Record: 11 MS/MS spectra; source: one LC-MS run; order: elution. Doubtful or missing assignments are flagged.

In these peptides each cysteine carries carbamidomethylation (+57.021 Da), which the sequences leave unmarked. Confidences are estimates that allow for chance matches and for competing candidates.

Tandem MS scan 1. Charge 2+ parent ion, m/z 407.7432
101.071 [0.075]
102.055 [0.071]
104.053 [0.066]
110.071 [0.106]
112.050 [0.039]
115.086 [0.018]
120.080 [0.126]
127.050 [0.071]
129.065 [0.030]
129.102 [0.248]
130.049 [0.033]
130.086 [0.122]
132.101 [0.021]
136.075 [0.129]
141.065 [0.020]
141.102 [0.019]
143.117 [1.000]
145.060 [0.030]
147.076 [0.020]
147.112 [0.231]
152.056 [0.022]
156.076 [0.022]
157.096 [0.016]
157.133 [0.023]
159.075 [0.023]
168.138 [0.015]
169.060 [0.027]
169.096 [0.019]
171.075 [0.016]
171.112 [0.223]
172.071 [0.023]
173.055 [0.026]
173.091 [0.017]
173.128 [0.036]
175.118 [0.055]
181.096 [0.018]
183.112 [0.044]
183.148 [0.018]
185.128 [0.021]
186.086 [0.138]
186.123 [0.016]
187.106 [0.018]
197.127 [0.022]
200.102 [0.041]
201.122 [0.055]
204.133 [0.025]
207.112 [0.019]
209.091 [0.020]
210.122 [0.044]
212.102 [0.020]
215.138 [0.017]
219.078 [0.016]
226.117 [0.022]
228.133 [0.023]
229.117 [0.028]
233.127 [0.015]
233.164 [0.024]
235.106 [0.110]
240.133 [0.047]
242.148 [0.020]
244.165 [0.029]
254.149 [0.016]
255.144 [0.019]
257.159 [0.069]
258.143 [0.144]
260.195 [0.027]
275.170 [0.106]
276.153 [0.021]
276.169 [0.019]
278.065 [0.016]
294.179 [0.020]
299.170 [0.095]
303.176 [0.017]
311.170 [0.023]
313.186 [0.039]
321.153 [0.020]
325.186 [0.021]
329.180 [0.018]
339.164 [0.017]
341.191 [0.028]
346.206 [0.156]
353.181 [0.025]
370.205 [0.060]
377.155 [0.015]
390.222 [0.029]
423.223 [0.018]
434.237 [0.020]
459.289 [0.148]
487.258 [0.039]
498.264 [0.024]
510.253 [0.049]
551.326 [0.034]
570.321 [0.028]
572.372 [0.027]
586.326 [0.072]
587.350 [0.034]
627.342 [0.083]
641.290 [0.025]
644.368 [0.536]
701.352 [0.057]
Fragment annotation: 147.112 y1, 275.170 y2, 346.206 y3, 459.289 y4, 587.350 y5, 294.179 y5++, 644.368 y6, 171.112 b2, 228.133 b3, 129.102 y1-H2O, 130.086 y1-NH3, 257.159 y2-H2O, 258.143 y2-NH3, 329.180 y3-NH3, 570.321 y5-NH3, 627.342 y6-NH3, 210.122 b3-H2O, 339.164 b4-NH3, 143.117 a2, 157.133 internal LA-CO, 185.128 internal LA, 186.086 internal GQ, 200.102 internal AQ, 242.148 internal QL, 299.170 internal LGQ, 313.186 internal QLA, 370.205 internal GQLA, 101.071 Q immonium
Best hit: GLGQLAQK
Probability: 90%

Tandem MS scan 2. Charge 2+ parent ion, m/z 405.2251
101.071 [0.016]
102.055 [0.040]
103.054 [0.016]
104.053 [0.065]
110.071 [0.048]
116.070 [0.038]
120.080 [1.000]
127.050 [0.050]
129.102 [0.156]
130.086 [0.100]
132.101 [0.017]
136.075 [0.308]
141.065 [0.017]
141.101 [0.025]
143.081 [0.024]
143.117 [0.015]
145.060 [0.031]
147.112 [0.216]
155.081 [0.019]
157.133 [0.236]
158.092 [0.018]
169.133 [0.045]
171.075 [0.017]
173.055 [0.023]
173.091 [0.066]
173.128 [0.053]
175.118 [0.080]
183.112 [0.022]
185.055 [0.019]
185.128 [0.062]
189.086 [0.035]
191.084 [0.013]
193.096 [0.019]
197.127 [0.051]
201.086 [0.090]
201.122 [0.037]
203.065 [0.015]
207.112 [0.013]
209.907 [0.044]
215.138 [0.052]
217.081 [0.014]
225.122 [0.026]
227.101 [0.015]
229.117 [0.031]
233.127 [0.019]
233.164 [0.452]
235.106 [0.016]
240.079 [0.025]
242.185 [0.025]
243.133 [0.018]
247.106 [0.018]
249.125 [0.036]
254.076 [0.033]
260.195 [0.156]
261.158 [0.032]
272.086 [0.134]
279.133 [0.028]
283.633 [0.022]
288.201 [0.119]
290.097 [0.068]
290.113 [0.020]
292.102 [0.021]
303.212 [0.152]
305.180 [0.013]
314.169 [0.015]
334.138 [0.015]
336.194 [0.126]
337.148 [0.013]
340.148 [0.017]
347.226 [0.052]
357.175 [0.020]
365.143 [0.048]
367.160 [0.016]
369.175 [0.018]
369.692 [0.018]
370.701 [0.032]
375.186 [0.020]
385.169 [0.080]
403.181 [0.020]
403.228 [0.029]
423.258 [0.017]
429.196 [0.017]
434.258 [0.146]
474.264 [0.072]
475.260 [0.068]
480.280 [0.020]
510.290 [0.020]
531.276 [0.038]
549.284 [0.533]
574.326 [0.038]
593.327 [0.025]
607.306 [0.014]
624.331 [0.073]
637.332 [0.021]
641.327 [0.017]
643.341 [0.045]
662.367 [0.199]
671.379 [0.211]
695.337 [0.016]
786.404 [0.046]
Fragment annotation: none
Best hit: not identified

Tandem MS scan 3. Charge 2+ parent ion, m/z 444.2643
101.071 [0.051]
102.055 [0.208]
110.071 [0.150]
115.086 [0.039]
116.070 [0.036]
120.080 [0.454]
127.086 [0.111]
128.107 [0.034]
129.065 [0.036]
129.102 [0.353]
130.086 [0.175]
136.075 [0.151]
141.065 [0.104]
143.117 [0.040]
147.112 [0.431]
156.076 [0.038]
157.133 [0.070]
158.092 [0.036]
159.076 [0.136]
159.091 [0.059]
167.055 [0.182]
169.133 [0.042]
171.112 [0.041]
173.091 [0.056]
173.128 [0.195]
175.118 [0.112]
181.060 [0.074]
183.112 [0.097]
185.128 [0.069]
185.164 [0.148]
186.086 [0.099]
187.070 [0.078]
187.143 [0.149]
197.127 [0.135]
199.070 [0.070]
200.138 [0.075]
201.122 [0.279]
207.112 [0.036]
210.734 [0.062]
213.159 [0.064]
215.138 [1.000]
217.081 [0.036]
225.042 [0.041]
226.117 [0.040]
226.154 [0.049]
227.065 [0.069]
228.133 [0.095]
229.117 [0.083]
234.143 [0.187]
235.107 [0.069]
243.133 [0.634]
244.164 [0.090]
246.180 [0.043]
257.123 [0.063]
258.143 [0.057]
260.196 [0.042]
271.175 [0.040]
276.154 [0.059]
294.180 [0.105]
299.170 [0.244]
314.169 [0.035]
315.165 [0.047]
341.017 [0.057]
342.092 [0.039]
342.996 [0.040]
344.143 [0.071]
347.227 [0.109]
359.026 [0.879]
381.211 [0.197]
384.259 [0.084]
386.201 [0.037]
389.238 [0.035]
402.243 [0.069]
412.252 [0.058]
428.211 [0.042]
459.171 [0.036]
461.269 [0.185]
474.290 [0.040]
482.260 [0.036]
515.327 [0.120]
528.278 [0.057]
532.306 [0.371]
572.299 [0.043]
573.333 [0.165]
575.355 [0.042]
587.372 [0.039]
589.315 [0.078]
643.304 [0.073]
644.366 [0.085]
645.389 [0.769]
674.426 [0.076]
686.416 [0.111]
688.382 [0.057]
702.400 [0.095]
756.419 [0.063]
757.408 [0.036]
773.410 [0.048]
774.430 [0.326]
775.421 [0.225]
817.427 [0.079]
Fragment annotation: 147.112 y1, 234.143 y2, 347.227 y3, 461.269 y4, 532.306 y5, 645.389 y6, 774.430 y7, 243.133 b2, 129.102 y1-H2O, 130.086 y1-NH3, 258.143 y5-NH3++, 756.419 y7-H2O, 757.408 y7-NH3, 215.138 a2, 299.170 internal IAN, 314.169 internal EIA, 315.165 internal NLS, 386.201 internal ANLS, 412.252 internal IANL, 428.211 internal EIAN, 102.055 E immonium
Best hit: LEIANLSK
Probability: 99%

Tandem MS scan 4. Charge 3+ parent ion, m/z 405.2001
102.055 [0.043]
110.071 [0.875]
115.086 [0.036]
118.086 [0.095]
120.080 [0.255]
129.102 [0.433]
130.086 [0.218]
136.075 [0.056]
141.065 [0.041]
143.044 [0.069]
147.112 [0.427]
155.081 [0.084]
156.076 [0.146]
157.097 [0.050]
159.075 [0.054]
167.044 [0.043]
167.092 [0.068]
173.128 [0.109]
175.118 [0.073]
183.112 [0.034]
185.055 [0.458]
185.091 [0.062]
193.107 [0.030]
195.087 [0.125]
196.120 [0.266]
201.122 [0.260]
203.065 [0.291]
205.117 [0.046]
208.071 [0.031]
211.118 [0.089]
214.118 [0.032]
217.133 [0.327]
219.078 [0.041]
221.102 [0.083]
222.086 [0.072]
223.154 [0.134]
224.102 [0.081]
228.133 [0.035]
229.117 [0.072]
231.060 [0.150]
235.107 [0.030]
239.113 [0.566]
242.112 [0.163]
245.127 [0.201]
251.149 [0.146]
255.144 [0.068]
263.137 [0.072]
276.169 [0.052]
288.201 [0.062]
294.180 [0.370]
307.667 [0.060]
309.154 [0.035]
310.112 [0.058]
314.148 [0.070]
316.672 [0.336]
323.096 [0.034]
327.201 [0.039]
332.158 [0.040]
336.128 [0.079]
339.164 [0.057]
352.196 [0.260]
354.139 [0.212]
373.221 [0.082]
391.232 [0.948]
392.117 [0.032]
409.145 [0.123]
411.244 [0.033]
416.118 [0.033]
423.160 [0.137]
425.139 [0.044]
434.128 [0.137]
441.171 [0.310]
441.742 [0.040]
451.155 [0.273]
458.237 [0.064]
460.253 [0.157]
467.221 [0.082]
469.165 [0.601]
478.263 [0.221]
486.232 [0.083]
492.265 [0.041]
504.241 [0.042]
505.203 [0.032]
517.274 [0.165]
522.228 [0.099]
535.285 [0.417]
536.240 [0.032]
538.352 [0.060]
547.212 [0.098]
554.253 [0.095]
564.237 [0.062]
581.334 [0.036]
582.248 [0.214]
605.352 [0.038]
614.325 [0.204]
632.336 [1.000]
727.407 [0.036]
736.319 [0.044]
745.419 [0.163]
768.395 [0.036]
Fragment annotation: none
Best hit: none found

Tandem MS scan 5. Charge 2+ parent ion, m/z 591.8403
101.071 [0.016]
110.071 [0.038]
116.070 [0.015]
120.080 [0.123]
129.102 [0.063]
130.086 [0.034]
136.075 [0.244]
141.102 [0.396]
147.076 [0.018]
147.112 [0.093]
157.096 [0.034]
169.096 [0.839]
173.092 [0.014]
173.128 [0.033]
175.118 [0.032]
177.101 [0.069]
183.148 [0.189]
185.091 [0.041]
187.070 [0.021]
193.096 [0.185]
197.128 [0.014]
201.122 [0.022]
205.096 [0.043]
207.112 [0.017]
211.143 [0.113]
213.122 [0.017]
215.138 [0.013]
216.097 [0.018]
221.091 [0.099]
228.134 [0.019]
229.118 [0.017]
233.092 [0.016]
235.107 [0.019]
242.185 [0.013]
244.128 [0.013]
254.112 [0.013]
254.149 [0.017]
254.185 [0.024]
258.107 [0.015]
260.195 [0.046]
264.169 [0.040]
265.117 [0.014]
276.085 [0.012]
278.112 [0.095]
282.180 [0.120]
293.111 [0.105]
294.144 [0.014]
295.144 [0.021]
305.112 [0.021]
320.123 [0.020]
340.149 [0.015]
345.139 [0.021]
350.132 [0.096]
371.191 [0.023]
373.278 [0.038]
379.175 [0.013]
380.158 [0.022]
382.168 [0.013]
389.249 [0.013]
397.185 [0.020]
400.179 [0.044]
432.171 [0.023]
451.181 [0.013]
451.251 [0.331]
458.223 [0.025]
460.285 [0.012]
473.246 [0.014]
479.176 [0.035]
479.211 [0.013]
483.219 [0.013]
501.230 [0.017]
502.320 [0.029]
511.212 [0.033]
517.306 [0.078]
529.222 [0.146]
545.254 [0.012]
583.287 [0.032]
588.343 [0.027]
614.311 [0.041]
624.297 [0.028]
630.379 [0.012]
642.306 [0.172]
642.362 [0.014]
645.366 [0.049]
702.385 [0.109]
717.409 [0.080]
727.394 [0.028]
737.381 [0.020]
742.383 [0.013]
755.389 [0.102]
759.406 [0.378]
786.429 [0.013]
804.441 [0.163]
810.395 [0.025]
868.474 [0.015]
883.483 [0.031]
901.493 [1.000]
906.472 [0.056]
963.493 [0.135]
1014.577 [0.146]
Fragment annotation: none
Best hit: none found

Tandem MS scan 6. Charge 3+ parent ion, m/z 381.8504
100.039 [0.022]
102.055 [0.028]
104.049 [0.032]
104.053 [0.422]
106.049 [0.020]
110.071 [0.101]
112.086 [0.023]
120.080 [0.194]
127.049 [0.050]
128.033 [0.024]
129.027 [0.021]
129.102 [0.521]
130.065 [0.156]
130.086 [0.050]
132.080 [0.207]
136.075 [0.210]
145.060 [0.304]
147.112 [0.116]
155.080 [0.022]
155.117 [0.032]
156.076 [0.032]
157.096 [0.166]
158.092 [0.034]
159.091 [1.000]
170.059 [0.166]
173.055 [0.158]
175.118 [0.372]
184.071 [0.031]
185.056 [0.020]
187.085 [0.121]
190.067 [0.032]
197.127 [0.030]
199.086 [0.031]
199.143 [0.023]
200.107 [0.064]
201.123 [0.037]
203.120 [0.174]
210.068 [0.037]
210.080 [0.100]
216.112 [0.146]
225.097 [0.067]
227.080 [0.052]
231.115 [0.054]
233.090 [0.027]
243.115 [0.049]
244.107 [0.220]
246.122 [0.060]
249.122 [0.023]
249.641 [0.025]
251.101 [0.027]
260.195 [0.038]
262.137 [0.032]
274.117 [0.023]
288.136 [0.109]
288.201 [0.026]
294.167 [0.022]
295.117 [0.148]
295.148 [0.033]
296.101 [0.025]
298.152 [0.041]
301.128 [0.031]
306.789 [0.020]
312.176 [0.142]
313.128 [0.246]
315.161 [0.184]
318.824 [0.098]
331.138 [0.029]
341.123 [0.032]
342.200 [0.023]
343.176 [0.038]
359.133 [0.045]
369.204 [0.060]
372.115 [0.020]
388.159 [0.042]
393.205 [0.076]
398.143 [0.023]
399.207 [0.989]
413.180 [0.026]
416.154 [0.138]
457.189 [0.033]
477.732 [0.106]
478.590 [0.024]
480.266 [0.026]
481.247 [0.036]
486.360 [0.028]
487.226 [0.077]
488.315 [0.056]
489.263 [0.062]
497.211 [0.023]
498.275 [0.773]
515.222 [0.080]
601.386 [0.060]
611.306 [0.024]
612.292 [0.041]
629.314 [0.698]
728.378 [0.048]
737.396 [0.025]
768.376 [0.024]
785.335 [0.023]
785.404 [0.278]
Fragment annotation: none
Best hit: not identified

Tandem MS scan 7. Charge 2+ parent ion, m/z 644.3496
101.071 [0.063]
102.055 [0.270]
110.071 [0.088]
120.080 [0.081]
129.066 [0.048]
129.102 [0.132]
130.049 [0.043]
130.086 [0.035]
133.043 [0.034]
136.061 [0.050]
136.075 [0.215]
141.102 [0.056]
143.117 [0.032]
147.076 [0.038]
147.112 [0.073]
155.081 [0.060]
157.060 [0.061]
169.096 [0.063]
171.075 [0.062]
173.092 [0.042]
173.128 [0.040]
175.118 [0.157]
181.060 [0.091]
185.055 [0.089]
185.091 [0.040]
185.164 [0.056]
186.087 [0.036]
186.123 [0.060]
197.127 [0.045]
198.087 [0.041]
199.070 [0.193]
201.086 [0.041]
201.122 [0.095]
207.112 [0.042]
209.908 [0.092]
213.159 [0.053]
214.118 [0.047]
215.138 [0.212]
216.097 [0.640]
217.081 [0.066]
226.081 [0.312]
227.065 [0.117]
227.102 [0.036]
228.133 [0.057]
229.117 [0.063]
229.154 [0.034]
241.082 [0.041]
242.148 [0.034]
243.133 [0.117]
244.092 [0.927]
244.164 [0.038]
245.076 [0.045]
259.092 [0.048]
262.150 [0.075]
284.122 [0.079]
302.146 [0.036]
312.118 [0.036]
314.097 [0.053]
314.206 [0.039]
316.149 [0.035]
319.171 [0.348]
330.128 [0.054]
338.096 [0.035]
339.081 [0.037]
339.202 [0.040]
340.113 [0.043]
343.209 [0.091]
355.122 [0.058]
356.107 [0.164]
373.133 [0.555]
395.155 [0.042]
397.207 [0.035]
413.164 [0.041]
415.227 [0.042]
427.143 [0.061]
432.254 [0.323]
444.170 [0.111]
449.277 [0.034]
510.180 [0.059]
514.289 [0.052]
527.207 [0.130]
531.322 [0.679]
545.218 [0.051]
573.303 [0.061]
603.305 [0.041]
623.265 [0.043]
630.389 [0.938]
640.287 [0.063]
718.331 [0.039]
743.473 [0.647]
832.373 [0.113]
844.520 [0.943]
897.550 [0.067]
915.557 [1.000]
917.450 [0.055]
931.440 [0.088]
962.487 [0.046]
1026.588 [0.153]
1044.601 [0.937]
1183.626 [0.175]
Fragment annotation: 147.112 y1, 531.322 y4, 630.389 y5, 743.473 y6, 915.557 y8, 1044.601 y9, 244.092 b3, 373.133 b4, 545.218 b6, 129.102 y1-H2O, 130.086 y1-NH3, 897.550 y8-H2O, 449.277 y8-H2O++, 1026.588 y9-H2O, 226.081 b3-H2O, 355.122 b4-H2O, 527.207 b6-H2O, 640.287 b7-H2O, 216.097 a3, 155.081 internal TA-H2O, 173.092 internal TA, 185.164 internal LV-CO, 201.122 internal LD-CO, 213.159 internal LV, 229.117 internal LD, 241.082 internal EE-H2O, 259.092 internal EE, 102.055 E immonium
Best hit: GGEETALVRLDK
Probability: 60%

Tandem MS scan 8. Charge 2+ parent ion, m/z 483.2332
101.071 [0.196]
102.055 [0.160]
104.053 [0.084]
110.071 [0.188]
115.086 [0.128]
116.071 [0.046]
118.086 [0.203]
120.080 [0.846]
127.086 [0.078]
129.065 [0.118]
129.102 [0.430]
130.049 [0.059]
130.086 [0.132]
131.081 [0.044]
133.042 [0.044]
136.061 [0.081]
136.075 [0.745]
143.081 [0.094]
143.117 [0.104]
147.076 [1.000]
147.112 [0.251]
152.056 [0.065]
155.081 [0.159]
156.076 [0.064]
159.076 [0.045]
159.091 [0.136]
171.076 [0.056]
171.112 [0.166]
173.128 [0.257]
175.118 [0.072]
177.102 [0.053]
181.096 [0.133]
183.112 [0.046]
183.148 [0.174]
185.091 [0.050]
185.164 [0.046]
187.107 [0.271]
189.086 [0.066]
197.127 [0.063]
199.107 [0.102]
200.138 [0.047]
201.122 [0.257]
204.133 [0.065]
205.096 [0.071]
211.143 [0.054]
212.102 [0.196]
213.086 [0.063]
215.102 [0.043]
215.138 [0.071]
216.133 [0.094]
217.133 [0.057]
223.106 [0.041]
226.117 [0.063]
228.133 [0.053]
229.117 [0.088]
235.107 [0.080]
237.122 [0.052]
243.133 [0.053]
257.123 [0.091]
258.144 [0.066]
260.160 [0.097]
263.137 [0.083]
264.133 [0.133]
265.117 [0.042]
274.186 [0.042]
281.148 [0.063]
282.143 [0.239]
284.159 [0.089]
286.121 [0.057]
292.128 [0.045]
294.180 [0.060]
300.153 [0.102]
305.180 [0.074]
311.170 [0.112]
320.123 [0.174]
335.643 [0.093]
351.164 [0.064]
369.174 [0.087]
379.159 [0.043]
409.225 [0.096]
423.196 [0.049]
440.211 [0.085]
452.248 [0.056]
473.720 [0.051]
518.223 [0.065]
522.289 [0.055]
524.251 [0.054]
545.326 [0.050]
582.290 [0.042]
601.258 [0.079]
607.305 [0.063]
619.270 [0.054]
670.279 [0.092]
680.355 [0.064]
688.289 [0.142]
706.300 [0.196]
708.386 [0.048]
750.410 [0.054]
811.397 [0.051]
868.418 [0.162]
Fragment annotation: none
Best hit: unassigned

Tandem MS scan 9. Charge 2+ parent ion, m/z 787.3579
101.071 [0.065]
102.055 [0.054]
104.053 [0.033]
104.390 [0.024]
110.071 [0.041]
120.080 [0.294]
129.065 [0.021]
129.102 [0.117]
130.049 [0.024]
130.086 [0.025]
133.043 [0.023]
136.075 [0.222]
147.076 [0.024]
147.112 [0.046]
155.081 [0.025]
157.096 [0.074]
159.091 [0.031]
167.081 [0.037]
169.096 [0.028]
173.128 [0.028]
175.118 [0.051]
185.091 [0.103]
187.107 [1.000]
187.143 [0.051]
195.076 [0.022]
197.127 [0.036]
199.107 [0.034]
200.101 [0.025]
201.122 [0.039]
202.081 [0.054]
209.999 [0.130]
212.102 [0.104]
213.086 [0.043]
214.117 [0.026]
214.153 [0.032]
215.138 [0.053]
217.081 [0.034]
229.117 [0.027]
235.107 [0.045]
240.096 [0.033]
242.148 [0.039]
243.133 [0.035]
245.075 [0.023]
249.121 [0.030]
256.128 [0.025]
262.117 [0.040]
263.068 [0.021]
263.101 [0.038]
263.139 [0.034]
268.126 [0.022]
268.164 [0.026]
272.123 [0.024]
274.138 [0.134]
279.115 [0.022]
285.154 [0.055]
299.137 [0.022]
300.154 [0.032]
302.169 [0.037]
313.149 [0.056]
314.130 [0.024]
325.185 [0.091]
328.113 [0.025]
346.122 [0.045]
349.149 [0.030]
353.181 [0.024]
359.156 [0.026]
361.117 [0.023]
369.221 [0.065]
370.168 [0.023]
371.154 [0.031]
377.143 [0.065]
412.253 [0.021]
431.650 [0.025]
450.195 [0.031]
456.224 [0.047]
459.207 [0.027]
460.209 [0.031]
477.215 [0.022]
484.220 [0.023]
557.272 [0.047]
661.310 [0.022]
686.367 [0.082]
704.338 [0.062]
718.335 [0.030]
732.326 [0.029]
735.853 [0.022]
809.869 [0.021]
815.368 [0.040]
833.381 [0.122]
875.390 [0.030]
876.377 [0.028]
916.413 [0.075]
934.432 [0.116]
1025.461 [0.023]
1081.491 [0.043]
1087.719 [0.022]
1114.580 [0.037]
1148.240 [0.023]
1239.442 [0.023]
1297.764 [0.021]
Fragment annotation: none
Best hit: none found

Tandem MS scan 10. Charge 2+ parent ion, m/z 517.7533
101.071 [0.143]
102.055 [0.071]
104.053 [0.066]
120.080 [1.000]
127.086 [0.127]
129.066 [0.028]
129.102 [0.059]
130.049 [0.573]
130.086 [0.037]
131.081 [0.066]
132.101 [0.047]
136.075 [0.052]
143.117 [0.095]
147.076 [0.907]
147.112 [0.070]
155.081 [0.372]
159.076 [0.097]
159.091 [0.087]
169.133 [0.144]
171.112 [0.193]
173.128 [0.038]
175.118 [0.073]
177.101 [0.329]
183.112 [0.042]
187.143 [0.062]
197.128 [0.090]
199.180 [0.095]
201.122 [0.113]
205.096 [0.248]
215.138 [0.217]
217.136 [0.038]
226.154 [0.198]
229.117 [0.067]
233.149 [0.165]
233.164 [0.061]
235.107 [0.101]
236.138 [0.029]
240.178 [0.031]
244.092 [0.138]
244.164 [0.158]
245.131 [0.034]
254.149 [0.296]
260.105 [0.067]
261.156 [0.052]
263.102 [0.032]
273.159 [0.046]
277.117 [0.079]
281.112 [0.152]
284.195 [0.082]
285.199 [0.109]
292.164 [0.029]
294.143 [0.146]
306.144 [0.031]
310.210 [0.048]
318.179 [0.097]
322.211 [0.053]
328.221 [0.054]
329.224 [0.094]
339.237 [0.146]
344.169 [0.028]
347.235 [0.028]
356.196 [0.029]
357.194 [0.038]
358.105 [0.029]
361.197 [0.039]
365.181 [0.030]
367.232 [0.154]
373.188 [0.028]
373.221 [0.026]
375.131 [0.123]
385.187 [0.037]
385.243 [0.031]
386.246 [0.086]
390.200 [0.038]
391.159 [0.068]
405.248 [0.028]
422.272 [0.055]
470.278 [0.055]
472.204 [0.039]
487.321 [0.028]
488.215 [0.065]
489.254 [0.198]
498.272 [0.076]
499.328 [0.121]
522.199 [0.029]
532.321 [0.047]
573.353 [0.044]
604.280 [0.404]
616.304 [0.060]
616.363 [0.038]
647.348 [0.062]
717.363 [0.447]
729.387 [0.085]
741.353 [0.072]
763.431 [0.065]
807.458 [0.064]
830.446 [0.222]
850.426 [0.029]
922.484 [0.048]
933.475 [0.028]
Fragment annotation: none
Best hit: none found

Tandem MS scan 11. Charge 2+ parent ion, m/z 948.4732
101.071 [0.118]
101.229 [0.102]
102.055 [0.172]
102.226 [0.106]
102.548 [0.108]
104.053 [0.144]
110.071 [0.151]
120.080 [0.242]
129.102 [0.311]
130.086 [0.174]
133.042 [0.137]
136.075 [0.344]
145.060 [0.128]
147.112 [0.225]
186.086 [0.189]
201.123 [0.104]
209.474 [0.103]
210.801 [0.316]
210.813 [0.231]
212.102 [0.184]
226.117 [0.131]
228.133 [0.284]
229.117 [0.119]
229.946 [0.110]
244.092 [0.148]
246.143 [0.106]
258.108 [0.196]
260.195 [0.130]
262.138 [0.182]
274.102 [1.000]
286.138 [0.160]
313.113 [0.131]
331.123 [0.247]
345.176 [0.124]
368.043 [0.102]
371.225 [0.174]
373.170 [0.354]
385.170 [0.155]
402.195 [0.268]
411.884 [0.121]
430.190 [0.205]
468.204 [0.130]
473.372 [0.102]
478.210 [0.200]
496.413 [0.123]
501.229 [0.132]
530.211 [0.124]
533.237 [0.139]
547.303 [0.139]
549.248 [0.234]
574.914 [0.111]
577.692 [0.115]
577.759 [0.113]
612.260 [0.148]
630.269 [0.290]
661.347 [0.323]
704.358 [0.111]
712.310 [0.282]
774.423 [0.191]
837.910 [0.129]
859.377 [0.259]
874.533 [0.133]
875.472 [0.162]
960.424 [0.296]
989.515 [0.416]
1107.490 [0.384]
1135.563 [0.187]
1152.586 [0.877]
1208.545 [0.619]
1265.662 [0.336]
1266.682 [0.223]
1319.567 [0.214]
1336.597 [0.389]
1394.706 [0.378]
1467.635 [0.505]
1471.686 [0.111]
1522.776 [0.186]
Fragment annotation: none
Best hit: no confident match
Several fragments fit a peptide of similar m/z: AGADVM[+15.9949]QTFTFYASEDK, charge 2, m/z 948.92; its peaks: 147.112 y1, 262.138 y2, 549.248 y5, 712.310 y6, 859.377 y7, 960.424 y8, 1208.545 y10, 1336.597 y11

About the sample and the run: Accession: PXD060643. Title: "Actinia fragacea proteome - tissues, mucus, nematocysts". Sample from Actinia fragacea. Experimental condition: extract: SDT buffer protein extract, trypsin digest. The peptides result from digestion with trypsin. Which instrument? Q Exactive HF.